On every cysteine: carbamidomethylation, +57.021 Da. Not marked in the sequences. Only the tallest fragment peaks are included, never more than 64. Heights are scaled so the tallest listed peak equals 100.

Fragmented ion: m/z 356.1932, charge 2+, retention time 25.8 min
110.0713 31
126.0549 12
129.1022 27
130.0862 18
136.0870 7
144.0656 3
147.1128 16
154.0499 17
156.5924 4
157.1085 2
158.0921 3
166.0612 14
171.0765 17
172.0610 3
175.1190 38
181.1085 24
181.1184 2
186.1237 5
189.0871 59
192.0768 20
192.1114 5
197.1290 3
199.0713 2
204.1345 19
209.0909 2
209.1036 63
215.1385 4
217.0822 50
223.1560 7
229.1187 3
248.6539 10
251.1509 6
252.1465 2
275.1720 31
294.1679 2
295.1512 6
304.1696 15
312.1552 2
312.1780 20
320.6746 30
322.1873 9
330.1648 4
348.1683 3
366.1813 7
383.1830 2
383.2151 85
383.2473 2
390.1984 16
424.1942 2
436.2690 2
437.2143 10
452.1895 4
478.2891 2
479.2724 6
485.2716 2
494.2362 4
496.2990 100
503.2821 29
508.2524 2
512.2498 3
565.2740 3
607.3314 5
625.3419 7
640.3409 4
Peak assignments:
147.11  y1 +K
204.13  y2 +G
275.17  y3 +A
390.20  y4 +D
503.28  y5 +I
252.15  y5(2+)
640.34  y6 +H
320.67  y6(2+)
209.10  b2 +AH
322.19  b3 +I
437.21  b4 +D
508.25  b5 +A
565.27  b6 +G
129.10  y1-H2O
130.09  y1-NH3
186.12  y2-H2O
485.27  y5-H2O
181.11  a2
110.07  H immonium
Top candidate: AHIDAGK (0.99)
Modified residues: none
Calculated monoisotopic mass: 710.3711 Da
Mass error: +1.0 ppm
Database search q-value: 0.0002
Protein match: Elongation factor G (fusA, A0A857DG05)
Position in protein: 17-23
Species: Dehalobacter restrictus
Cleavage: one end was not made by the enzyme
Order not fixed by the main ion series: none

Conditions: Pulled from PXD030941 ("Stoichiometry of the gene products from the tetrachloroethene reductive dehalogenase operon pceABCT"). Organism(s): Dehalobacter restrictus. Protease used: trypsin. Peptides were fragmented with HCD and the spectra were recorded on Orbitrap Exploris 480.